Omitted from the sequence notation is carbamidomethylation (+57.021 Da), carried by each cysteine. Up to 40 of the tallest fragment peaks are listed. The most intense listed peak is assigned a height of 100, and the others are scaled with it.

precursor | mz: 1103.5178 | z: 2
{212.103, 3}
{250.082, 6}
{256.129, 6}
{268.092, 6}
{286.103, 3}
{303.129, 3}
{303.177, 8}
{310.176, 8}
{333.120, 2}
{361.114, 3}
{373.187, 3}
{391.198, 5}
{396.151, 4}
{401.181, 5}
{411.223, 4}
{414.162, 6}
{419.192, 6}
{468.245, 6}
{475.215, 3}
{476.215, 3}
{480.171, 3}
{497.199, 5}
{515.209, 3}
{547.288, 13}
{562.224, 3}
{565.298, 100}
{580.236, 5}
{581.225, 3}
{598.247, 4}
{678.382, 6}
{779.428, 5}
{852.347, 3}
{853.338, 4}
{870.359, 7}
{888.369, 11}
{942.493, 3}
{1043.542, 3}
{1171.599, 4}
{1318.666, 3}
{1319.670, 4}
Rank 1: (ac)-ENQTTSNAFQTYTIPGTYK (0.85)
Modifications: acetylation on the N-terminus
Molecular formula: C97H144N24O35
Theoretical neutral mass: 2205.0226 Da
Mass error: -0.7 ppm
Share of listed intensity explained: 79%
Backbone bonds with an ion: 13 of 18
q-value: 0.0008
Source protein: Two component regulator three Y domain protein (Fjoh_0602, A5FMD2)
Measured neutral mass: 2205.021 Da
Fragment matches:
565.298  y5
547.288  y5-H2O
888.369  b8
310.176  y2
870.359  b8-H2O
419.192  internal PGTY
678.382  y6
256.129  internal PGT
268.092  b2-H2O
468.245  y4
414.162  b3
779.428  y7
497.199  b4-H2O
396.151  b3-H2O
411.223  y3
1171.599  y10
1319.670  y11 13C
598.247  b5-H2O
1318.666  y11
942.493  y8
515.209  b4
1043.542  y9
303.129  internal TSN
286.103  b2

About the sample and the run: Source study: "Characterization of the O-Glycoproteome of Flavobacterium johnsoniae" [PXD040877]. Organism(s): Flavobacterium johnsoniae UW101. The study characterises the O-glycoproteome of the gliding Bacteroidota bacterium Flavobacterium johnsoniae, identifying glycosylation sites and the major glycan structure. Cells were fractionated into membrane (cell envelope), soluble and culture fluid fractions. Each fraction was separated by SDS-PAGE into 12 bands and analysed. Experimental condition: strain: UW101; extract: SDS-PAGE gel bands, trypsin digest. enzyme=trypsin. The mass spectrometer was Orbitrap Fusion Lumos.